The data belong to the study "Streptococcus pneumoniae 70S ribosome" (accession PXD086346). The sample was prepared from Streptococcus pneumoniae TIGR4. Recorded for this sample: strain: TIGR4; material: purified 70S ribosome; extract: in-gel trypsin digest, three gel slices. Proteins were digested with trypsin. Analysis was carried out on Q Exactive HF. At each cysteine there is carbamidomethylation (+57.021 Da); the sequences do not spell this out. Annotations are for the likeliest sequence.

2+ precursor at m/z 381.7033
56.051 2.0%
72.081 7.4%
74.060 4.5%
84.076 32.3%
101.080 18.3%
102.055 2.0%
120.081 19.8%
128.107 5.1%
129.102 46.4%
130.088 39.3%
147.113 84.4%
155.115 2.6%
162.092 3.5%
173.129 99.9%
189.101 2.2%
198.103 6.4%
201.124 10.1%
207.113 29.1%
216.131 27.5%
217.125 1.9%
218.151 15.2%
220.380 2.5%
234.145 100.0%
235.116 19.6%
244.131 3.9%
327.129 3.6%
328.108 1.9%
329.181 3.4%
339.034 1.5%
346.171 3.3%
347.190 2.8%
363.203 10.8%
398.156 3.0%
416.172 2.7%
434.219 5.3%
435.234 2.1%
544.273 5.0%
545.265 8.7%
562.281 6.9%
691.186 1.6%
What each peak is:
- y1 +K, 147.113
- y2 +A, 218.151
- y3 +E, 347.190
- y4 +S, 434.219
- y5 +Q, 562.281
- b2 +TV, 201.124
- b3 +Q, 329.181
- b5 +SE, 545.265
- y1-H2O, 129.102
- y1-NH3, 130.088
- y5-H2O, 544.273
- a1, 74.060
- a2, 173.129
- imm V, 72.081
- imm E, 102.055
Best hit: TVQSEAK, 99%
Mods: none; Elemental formula: C31H55N9O13; Precursor error: +0.1 ppm; Matched intensity: 53%; Bond coverage: 5 of 6; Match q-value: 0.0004; Protein: Large ribosomal subunit protein uL29 (rpmC, P0A483); Protein's organism: Streptococcus pneumoniae; Observed mass: 761.392 Da